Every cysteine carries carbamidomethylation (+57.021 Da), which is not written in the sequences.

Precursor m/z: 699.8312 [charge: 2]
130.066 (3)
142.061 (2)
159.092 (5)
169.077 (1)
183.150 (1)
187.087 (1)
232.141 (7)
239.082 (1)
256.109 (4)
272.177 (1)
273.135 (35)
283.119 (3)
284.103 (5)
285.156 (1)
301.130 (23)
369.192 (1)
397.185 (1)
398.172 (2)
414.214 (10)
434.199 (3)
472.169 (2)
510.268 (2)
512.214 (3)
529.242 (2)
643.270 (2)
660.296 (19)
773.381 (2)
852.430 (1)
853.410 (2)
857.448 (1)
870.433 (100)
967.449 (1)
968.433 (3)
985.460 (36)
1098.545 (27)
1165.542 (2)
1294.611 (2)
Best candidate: NWIDPLPESDGR
Confidence: 90%
Mods: none; Elemental formula: C61H91N17O21; Monoisotopic mass: 1397.6575 Da; Error: -6.9 ppm; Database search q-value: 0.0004
Peaks accounted for: 232.14 (y2); 434.20 (y4); 660.30 (y6); 773.38 (y7); 870.43 (y8); 985.46 (y9); 1098.55 (y10); 301.13 (b2); 414.21 (b3); 529.24 (b4); 643.27 (y6-NH3); 852.43 (y8-H2O); 853.41 (y8-NH3); 967.45 (y9-H2O); 968.43 (y9-NH3); 283.12 (b2-H2O); 284.10 (b2-NH3); 397.19 (b3-NH3); 512.21 (b4-NH3); 273.14 (a2); 159.09 (immonium W)

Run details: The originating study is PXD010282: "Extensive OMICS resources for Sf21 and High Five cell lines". The study covers Spodoptera frugiperda and Trichoplusia ni. Conditions of this sample: strain: High Five; material: cells; extract: tryptic peptides, high pH reversed-phase prefractionated; method: MaxQuant Andromeda peak list, HCD FTMS. Proteolytic enzyme: trypsin. Processing: isotope clusters collapsed and converted to charge 1; other peaks left as measured.